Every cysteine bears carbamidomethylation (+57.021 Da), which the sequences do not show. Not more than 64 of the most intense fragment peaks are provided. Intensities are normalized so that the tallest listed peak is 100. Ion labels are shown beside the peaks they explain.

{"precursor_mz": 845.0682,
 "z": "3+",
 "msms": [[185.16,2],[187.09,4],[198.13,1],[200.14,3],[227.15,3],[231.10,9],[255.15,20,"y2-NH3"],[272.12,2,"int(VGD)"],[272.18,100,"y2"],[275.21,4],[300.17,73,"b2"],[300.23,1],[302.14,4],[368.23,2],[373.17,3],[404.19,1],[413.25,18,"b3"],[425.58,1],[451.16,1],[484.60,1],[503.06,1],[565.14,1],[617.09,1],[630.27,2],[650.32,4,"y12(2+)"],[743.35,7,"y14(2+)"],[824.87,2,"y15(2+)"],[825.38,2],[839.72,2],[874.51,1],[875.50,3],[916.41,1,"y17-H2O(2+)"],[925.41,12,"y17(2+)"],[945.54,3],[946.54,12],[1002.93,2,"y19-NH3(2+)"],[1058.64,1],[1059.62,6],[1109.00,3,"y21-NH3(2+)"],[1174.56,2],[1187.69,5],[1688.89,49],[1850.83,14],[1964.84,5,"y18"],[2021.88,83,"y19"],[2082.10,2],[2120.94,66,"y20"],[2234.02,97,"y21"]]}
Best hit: WIIVGDSNYGEGSSREHAAMTPR
Certainty: 0.90
Modifications: none; Molecular formula: C108H165N33O36S; Calculated monoisotopic mass: 2532.1816 Da; Explained intensity: 77%; Bond coverage: 9 of 22; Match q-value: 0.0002; Species: Nitrososphaera viennensis; Neutral mass: 2532.183 Da; Order taken from the database: W1-I2, S7-N8, G10-E11, G12-T21, P22-R23

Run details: The specimen is from Nitrososphaera viennensis EN76. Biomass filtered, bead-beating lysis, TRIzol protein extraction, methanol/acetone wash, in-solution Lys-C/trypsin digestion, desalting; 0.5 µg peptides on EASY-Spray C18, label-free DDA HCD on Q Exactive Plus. The sample: strain: EN76; material: cells; treatment: copper limitation (TETA chelator); time: 13 days; extract: TRIzol protein extract. Digestion was done with trypsin. Measurements were performed with Q Exactive Plus as the instrument. Fragment peaks have been charge-reduced to 1+ wherever their charge could be determined.